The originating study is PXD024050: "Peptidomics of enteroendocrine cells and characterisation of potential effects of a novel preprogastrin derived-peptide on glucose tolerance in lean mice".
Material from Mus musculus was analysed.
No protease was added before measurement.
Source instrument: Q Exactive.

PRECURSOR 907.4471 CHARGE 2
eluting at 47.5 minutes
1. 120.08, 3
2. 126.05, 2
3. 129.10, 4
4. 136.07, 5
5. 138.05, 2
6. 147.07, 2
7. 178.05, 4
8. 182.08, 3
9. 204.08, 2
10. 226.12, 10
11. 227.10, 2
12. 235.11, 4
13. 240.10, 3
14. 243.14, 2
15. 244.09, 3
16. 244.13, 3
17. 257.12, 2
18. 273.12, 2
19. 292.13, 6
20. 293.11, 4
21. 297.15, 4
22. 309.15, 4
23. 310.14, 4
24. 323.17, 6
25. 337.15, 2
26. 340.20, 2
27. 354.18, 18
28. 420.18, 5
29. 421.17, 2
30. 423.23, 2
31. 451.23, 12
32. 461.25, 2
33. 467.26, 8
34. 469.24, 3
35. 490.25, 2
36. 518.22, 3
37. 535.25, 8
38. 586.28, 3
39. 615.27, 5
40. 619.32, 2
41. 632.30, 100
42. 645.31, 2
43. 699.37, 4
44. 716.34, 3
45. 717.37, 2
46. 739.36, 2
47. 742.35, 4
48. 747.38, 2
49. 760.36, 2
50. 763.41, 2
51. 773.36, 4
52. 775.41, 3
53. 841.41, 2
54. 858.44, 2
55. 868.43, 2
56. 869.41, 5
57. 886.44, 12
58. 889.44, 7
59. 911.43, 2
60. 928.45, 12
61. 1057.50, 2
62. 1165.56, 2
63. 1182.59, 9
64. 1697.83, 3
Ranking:
1. FSGQPQQLPAQPPQQY - confident
Calculated monoisotopic mass: 1812.8795 Da | Mass error: +0.1 ppm | Bonds covered: 10 of 15 | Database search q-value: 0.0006 | Protein: TFG protein (Tfg, Q9Z1A1) | Location: 301-316 | Protein's organism: Mus musculus | Neutral mass: 1812.880 Da | Order not fixed by the main ion series: F1-S2, P5-Q7, P9-A10, P13-Q14
Peaks accounted for:
1. 120.08, 3 immonium F
2. 126.05, 2 ?
3. 129.10, 4 ?
4. 136.07, 5 ?
5. 138.05, 2 ?
6. 147.07, 2 ?
7. 178.05, 4 ?
8. 182.08, 3 y1
9. 204.08, 2 ?
10. 226.12, 10 QP internal
11. 227.10, 2 ?
12. 235.11, 4 b2
13. 240.10, 3 ?
14. 243.14, 2 ?
15. 244.09, 3 ?
16. 244.13, 3 ?
17. 257.12, 2 QQ internal
18. 273.12, 2 SGQ internal
19. 292.13, 6 b3
20. 293.11, 4 y2-NH3
21. 297.15, 4 PAQ internal
22. 309.15, 4 ?
23. 310.14, 4 y2
24. 323.17, 6 QPP internal
25. 337.15, 2 ?
26. 340.20, 2 ?
27. 354.18, 18 QPQ internal
28. 420.18, 5 b4
29. 421.17, 2 y3-NH3
30. 423.23, 2 ?
31. 451.23, 12 QPPQ internal
32. 461.25, 2 ?
33. 467.26, 8 PQQL internal
34. 469.24, 3 ?
35. 490.25, 2 ?
36. 518.22, 3 y4-NH3
37. 535.25, 8 y4
38. 586.28, 3 ?
39. 615.27, 5 y5-NH3
40. 619.32, 2 ?
41. 632.30, 100 y5
42. 645.31, 2 ?
43. 699.37, 4 ?
44. 716.34, 3 ?
45. 717.37, 2 ?
46. 739.36, 2 ?
47. 742.35, 4 ?
48. 747.38, 2 ?
49. 760.36, 2 y6
50. 763.41, 2 ?
51. 773.36, 4 b7
52. 775.41, 3 ?
53. 841.41, 2 ?
54. 858.44, 2 a8
55. 868.43, 2 b8-H2O
56. 869.41, 5 b8-NH3
57. 886.44, 12 b8
58. 889.44, 7 ?
59. 911.43, 2 ?
60. 928.45, 12 y8
61. 1057.50, 2 ?
62. 1165.56, 2 b11-NH3
63. 1182.59, 9 b11
64. 1697.83, 3 ?